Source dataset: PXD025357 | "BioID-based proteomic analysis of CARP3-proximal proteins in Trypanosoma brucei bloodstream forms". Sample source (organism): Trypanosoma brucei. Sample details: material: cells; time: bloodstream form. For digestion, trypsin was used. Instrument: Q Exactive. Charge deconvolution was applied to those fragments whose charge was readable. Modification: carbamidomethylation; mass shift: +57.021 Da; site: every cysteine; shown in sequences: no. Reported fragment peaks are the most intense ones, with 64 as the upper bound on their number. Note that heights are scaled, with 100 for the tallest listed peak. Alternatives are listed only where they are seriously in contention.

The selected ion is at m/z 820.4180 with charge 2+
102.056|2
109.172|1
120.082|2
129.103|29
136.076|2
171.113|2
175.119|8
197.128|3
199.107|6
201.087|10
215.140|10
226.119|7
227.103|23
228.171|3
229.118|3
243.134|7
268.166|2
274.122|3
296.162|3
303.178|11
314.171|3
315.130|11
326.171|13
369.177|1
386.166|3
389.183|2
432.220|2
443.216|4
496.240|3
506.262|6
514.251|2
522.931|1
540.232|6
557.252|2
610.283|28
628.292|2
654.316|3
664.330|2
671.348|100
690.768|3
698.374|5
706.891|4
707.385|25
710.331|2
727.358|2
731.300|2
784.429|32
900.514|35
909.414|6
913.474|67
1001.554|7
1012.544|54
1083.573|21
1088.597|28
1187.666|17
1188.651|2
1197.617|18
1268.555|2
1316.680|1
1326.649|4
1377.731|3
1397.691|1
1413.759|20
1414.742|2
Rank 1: ELAENAVEIPAAEQR
Confidence in the match: near certain
Chemical formula: C69H114N20O26; Calculated mass: 1638.8213 Da; Cleavages seen: 11 of 14; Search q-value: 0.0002; From protein: Ubiquitin-like protein DSK2, putative (Tb10.70.2220, Q38BA3); Neutral mass: 1638.821 Da; Residues the ladder does not order: E1-L2, P10-A12
Assigned peaks:
  671.348 y6
  913.474 y8
  1012.544 y9
  784.429 y7
  610.283 b6-H2O
  1083.573 y10
  1197.617 y11
  303.178 y2
  315.130 internal AEN
  215.140 a2
  201.087 internal AE
  175.119 y1
  243.134 b2
  540.232 b5-NH3
  443.216 b4
  1326.649 y12
  654.316 y6-NH3
  314.171 b3
  386.166 internal AENA
  296.162 b3-H2O
  229.118 internal VE
  432.220 y3
  710.331 b7-NH3
  727.358 b7
  102.056 a1
  171.113 internal AV
  628.292 b6
  557.252 b5
  369.177 internal PAAE
  1397.691 y13